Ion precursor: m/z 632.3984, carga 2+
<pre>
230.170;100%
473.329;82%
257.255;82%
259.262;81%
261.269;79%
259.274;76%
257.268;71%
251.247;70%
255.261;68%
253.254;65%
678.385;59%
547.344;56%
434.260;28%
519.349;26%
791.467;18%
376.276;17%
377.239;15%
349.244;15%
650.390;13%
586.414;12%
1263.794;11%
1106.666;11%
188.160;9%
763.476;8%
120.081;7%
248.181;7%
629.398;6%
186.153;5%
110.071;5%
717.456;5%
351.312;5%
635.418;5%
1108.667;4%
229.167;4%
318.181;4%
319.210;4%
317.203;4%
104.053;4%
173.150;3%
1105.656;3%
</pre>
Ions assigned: 104.053 (imm M), 120.081 (imm F), 230.170 (intact tag), 349.244 (a1), 376.276 (y1), 377.239 (b1), 434.260 (b2), 473.329 (y2), 519.349 (a3), 547.344 (b3), 586.414 (y3), 650.390 (a4), 678.385 (b4), 717.456 (y4), 763.476 (a5), 791.467 (b5), 1263.794 (precursor)
Hits: {"[+229.1629]-FGLMLPK[+229.1629]": "secure"}
Modifications: a TMT 6/10/11-plex tag on the N-terminus and a TMT 6/10/11-plex tag on K7; Chemical formula: C55[13C]8H104N10[15N]2O12S; Calculated mass: 1262.7826 Da; Mass error: -0.3 ppm; Cleavages seen: 6 of 6; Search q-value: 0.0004; Protein's organism: Mytilus galloprovincialis; Neutral mass: 1262.782 Da; Residues whose order the peaks leave open: none

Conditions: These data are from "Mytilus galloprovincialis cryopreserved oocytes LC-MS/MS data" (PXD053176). Biological source: Mytilus galloprovincialis. Conditions of this sample: material: oocytes; multiplexed conditions: seawater control, DMSO 1.5 M, ethylene glycol 1.5 M, each cryoprotectant with flash freezing or monitored slow freezing; fraction: 8. Cleaved with trypsin. Run on LTQ Orbitrap Elite.